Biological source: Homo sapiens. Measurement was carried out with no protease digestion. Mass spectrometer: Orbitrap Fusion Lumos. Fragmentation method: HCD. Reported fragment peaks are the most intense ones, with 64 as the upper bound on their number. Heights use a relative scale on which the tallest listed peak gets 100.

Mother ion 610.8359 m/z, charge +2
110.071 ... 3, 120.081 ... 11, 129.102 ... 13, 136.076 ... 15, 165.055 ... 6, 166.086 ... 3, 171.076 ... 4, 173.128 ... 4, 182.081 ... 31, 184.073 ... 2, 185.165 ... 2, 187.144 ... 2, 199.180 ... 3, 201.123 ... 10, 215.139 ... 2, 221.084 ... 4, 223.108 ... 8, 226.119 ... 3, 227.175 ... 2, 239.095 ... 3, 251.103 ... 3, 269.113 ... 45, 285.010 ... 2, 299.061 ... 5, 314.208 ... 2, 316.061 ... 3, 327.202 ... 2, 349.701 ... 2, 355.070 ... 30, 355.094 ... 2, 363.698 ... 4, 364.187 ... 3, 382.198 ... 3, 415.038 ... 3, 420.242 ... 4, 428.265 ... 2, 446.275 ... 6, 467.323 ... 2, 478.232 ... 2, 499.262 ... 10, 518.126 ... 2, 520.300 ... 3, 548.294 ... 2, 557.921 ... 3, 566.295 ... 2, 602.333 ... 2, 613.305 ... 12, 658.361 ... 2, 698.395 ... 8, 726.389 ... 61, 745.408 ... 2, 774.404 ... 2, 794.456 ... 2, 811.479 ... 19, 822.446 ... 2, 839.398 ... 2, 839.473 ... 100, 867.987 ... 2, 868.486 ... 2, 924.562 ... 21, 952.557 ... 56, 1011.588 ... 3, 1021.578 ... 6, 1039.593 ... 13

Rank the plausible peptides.
RLNDGGLLLSY, confident

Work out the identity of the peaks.
y(1) 182.081, y(2) 269.113, y(3) 382.198, b(4) 499.262, b(6) 613.305, b(7) 726.389, b(7)^2+ 363.698, b(8) 839.473, b(8)^2+ 420.242, b(9) 952.557, b(10) 1039.593, b(10)^2+ 520.300, y(2)-18 251.103, y(3)-18 364.187, b(8)-17 822.446, b(10)-18 1021.578, a(7) 698.395, a(8) 811.479, a(9) 924.562, a(10) 1011.588, int(LS-28) 173.128, int(LL-28) 199.180, int(LS) 201.123, int(LL) 227.175, int(LLS) 314.208, Imm-Y 136.076

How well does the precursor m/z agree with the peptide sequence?
We calculate m/z 610.8353, so the error is +1.0 ppm.

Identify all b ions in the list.
b4, b6, b7, b8, b9 and b10.

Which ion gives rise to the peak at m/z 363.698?
m/z 363.698 is due to b(7)^2+, that is, the first 7 residues (RLNDGGL), charge 2+.

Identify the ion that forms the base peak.
The ion observed at m/z 839.473 is b(8). It represents the first 8 residues (RLNDGGLL), charge 1+.